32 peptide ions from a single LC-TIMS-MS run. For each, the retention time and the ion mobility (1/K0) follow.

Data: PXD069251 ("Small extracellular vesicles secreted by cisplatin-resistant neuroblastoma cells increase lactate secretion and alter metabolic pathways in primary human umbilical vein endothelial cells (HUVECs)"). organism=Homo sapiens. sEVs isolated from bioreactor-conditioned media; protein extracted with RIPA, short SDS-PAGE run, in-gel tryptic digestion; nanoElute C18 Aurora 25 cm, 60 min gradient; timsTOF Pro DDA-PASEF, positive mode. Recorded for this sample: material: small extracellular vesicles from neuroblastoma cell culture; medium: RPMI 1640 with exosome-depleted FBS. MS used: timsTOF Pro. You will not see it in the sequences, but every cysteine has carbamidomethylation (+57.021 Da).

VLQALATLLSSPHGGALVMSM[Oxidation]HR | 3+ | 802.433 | 43.8 min | 1.078
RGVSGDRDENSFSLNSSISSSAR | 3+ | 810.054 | 20.8 min | 0.938
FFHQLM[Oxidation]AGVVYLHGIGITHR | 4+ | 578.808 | 36.0 min | 0.844
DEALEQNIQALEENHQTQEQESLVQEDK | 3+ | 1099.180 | 35.9 min | 1.053
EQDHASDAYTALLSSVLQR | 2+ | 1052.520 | 47.4 min | 1.197
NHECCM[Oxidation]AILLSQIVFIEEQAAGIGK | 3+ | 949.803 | 57.4 min | 1.115
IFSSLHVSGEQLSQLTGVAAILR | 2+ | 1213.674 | 51.0 min | 1.329
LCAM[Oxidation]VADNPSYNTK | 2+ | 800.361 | 18.1 min | 1.042
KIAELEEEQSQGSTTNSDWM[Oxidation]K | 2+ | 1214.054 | 20.9 min | 1.206
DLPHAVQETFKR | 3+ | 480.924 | 23.4 min | 0.774
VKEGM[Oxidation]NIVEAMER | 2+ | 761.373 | 21.7 min | 1.018
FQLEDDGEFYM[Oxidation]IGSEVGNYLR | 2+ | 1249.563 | 53.8 min | 1.246
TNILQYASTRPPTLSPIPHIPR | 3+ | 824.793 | 39.5 min | 1.029
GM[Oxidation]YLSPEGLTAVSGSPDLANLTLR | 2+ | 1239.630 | 48.7 min | 1.291
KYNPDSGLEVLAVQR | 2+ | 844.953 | 29.3 min | 1.062
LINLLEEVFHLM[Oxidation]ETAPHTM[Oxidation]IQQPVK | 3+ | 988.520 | 53.3 min | 1.109
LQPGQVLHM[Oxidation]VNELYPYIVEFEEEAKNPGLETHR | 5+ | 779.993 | 54.2 min | 0.969
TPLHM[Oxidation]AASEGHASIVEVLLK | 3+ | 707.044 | 33.8 min | 0.906
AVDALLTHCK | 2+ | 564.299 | 17.0 min | 0.894
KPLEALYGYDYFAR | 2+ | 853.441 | 37.4 min | 1.089
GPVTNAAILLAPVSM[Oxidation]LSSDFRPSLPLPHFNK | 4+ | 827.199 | 56.8 min | 1.021
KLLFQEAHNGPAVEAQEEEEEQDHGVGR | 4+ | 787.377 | 23.5 min | 1.008
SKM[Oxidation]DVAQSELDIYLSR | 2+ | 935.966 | 32.4 min | 1.124
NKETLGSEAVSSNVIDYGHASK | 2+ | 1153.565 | 22.7 min | 1.227
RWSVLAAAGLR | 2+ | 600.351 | 32.4 min | 0.929
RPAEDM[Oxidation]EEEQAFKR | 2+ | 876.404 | 10.8 min | 1.057
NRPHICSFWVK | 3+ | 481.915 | 21.8 min | 0.830
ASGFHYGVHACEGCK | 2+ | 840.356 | 11.8 min | 1.058
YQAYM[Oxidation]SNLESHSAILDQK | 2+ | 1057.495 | 24.4 min | 1.193
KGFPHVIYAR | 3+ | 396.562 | 16.8 min | 0.758
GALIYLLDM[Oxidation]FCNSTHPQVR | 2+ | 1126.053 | 49.5 min | 1.294
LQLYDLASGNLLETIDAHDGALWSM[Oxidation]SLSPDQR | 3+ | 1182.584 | 57.8 min | 1.110